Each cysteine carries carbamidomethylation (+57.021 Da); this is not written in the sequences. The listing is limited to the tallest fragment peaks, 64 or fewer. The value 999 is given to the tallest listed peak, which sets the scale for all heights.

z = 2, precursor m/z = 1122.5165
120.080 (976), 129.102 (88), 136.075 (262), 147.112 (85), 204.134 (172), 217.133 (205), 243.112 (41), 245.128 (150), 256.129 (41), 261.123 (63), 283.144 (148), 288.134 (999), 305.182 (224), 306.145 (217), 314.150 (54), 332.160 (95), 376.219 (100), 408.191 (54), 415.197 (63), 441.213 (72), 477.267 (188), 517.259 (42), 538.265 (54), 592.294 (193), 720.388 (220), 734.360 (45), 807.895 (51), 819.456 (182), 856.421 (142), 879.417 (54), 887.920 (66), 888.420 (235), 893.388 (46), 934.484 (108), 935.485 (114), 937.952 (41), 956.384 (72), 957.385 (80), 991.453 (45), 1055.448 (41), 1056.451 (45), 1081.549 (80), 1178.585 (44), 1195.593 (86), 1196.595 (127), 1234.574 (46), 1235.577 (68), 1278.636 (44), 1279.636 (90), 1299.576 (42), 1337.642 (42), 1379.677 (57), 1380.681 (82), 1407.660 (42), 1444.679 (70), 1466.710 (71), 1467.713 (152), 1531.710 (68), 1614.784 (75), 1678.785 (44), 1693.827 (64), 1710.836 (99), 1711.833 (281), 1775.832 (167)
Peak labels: imm F at 120.080, y1-H2O at 129.102, imm Y at 136.075, y1 at 147.112, y2 at 204.134, int PF-CO at 217.133, int PF at 245.128, int YP at 261.123, b3-H2O at 288.134, y3 at 305.182, b3 at 306.145, int PFS-H2O at 314.150, int PFS at 332.160, y4 at 376.219, int FYP at 408.191, y5 at 477.267, y6 at 592.294, y7 at 720.388, y8 at 819.456, y9 at 934.484, y9 13C at 935.485, y10 at 1081.549
First choice: GTFYPFSTM[+15.9949]N[+0.9840]FDVKDTATGK
P(correct): 85%
Modified residues: oxidation on M9 and deamidation on N10
Chemical formula: C101H146N22O34S
Monoisotopic mass: 2243.0093 Da
Mass error: +4.1 ppm
Share of listed intensity explained: 60%
Bond coverage: 11 of 19
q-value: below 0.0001
Observed mass: 2243.018 Da
Residues the ladder does not order: G1-F3, Y4-N10

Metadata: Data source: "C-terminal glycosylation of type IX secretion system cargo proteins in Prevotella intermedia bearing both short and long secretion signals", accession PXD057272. The analysed material came from Prevotella intermedia ATCC 25611 = DSM 20706. Experimental condition: strain: ATCC 25611; medium: brain-heart infusion and tryptic soy broth with hemin, vitamin K and cysteine; time: 24 h growth. Digested with trypsin. Spectrometer: Orbitrap Fusion Lumos.